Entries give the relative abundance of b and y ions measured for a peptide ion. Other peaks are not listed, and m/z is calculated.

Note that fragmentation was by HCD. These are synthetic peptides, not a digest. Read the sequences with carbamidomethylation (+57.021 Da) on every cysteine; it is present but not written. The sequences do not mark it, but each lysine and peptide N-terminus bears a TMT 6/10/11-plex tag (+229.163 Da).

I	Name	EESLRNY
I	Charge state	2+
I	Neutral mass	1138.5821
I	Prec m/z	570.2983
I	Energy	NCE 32
182.081:27 [y1]
296.124:27 [y2]
359.213:44 [b1]
422.740:57 [b5^2]
452.225:8 [y3]
479.761:18 [b6^2]
488.255:62 [b2]
565.309:33 [y4]
575.287:100 [b3]
652.341:33 [y5]
688.371:72 [b4]
781.384:18 [y6]

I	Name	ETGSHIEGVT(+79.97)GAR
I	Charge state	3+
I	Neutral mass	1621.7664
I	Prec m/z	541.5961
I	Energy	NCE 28
175.119:10 [y1]
303.178:18 [y3]
371.190:100 [b5^2]
427.732:40 [b6^2]
441.708:3 [y8^2]
492.253:52 [b7^2]
517.282:16 [b3]
520.764:17 [b8^2]
570.298:7 [b9^2]
604.314:26 [b4]
640.281:9 [y6]
741.373:24 [b5]
769.324:11 [y7]
882.408:6 [y8]

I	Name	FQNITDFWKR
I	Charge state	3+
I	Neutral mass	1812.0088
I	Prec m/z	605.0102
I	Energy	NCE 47
175.119:89 [y1]
266.692:3 [y2^2]
359.732:5 [y3^2]
377.239:77 [b1]
433.266:88 [y4^2]
490.779:4 [y5^2]
505.297:81 [b2]
532.377:6 [y2]
541.303:3 [y6^2]
619.340:100 [b3]
718.456:6 [y3]
732.424:11 [b4]
819.956:4 [b9^2]
833.472:6 [b5]
865.525:15 [y4]
948.499:31 [b6]
980.552:5 [y5]
1081.599:7 [y6]
1095.567:4 [b7]

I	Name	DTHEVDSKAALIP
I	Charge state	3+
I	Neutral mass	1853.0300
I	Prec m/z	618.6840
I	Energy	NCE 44
116.071:43 [y1]
229.155:4 [y2]
292.156:62 [b3^2]
345.197:47 [b1]
356.677:100 [b4^2]
406.211:14 [b5^2]
446.245:32 [b2]
463.724:27 [b6^2]
507.241:12 [b7^2]
583.304:39 [b3]
685.869:11 [b8^2]
712.346:16 [b4]
721.388:12 [b9^2]
756.907:9 [b10^2]
811.415:2 [b5]
926.442:7 [b6]

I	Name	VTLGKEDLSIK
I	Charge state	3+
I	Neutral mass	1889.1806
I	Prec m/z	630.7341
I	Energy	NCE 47
329.239:90 [b1]
376.276:100 [y1]
430.286:72 [b2]
479.328:4 [b5^2]
489.360:30 [y2]
543.370:22 [b3]
543.850:6 [b6^2]
576.392:41 [y3]
600.392:14 [b4]
601.363:49 [b7^2]
657.905:5 [b8^2]
674.416:8 [y8^2]
689.476:35 [y4]
701.421:5 [b9^2]
730.958:3 [y9^2]
781.482:6 [y10^2]
804.503:13 [y5]
933.545:7 [y6]
1201.719:4 [b7]

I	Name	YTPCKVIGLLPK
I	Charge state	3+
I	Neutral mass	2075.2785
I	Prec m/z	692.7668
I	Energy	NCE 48
237.168:2 [y2^2]
376.276:32 [y1]
393.234:43 [b1]
473.328:100 [y2]
494.281:30 [b2]
554.815:19 [b5^2]
586.413:8 [y3]
604.349:11 [b6^2]
660.891:7 [b7^2]
689.402:13 [b8^2]
699.497:1 [y4]
745.944:2 [b9^2]
751.365:4 [b4]
756.518:7 [y5]
792.010:1 [y10^2]
869.602:3 [y6]
1108.623:2 [b5]
1377.797:1 [b8]

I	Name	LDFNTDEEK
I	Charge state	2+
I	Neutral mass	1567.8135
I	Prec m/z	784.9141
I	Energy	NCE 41
343.254:25 [b1]
376.276:43 [y1]
458.281:100 [b2]
505.318:24 [y2]
605.350:16 [b3]
634.361:40 [y3]
719.393:19 [b4]
749.388:12 [y4]
820.440:5 [b5]
850.436:12 [y5]
935.467:36 [b6]
964.478:10 [y6]
1064.510:11 [b7]
1111.547:16 [y7]
1193.552:8 [b8]
1226.574:12 [y8]

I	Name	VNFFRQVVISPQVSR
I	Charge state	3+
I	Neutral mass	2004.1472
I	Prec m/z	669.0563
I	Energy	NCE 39
175.119:100 [y1]
262.151:8 [y2]
293.669:8 [y5^2]
329.239:19 [b1]
361.219:9 [y3]
443.282:17 [b2]
447.263:35 [b5^2]
489.278:6 [y4]
511.293:14 [b6^2]
560.827:26 [b7^2]
586.331:40 [y5]
590.350:45 [b3]
610.361:52 [b8^2]
634.875:8 [y11^2]
666.903:45 [b9^2]
673.363:50 [y6]
710.419:54 [b10^2]
737.418:15 [b4]
786.447:40 [y7]
822.975:26 [b12^2]
838.965:17 [y14^2]
872.509:11 [b13^2]
885.515:36 [y8]
893.519:20 [b5]
916.025:17 [b14^2]
984.584:11 [y9]
1112.642:17 [y10]

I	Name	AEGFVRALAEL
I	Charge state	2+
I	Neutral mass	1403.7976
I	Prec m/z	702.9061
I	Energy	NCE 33
132.102:3 [y1]
261.145:5 [y2]
301.207:25 [b1]
332.182:4 [y3]
430.250:33 [b2]
445.266:41 [y4]
480.777:10 [b7^2]
487.271:5 [b3]
516.303:2 [y5]
537.319:20 [b8^2]
572.837:27 [b9^2]
634.340:13 [b4]
637.359:100 [b10^2]
672.404:3 [y6]
733.408:6 [b5]
771.472:2 [y7]
975.562:11 [y9]
1104.605:6 [y10]

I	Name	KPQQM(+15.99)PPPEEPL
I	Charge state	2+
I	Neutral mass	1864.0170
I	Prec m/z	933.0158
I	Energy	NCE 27
132.102:1 [y1]
229.155:15 [y2]
358.197:1 [y3]
584.293:2 [y5]
587.428:19 [b1]
592.847:10 [b6^2]
641.373:2 [b7^2]
681.345:9 [y6]
754.421:20 [b9^2]
778.398:47 [y7]
812.539:2 [b3]
818.942:100 [b10^2]
867.468:3 [b11^2]
925.434:2 [y8]
940.598:5 [b4]
1087.633:34 [b5]
1184.686:2 [b6]
1278.604:4 [y11]
1507.834:1 [b9]
1636.877:3 [b10]

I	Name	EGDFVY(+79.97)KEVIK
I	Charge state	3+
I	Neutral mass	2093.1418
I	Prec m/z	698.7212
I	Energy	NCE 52
359.213:27 [b1]
376.276:46 [y1]
416.234:11 [b2]
489.360:17 [y2]
531.261:100 [b3]
588.428:7 [y3]
678.330:25 [b4]
717.471:5 [y4]
777.398:14 [b5]
1020.428:2 [b6]